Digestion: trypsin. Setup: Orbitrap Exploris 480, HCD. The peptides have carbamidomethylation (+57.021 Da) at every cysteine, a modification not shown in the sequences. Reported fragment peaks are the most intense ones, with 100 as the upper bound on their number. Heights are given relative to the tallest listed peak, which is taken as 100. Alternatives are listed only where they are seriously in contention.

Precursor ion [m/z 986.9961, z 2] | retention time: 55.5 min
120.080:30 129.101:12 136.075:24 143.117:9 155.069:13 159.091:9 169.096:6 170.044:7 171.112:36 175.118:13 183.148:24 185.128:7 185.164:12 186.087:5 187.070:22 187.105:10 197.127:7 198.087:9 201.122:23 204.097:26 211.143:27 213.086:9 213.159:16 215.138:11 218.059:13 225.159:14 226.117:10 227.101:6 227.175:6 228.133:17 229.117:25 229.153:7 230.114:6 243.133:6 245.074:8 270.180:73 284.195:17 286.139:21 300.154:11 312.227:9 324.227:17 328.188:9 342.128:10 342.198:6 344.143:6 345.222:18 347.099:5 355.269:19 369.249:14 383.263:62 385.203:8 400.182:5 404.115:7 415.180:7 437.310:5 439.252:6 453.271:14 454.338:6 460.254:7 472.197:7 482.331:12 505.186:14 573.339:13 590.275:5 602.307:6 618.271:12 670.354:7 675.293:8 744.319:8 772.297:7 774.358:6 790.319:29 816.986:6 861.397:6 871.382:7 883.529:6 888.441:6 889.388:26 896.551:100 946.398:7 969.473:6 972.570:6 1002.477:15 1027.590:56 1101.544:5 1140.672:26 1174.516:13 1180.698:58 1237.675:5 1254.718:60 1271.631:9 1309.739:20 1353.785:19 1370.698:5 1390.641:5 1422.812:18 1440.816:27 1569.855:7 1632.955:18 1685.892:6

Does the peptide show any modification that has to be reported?
No, none to report.

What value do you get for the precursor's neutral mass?
It comes to 1971.978 Da, via (m/z − 1.00728) × 2.

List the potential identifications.
GCADESVNLMPLILDAVR - confident

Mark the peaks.
- y1, 175.12
- b2, 218.06
- internal DAV, 286.14
- internal LDA, 300.15
- internal PLI, 324.23
- internal ILD, 342.20
- y3, 345.22
- internal CAD, 347.10
- internal PLIL, 437.31
- y4, 460.25
- y8, 896.55
- y9, 1027.59
- y10, 1140.67
- y11, 1254.72
- y12, 1353.79
- y13-H2O, 1422.81
- y13, 1440.82
- y14, 1569.86

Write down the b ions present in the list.
b2.

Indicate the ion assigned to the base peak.
m/z 896.551 is labelled y8, which refers to the last 8 residues (PLILDAVR), charge 1+.

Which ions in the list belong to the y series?
y1, y3, y4, y8, y9, y10, y11, y12, y13 and y14.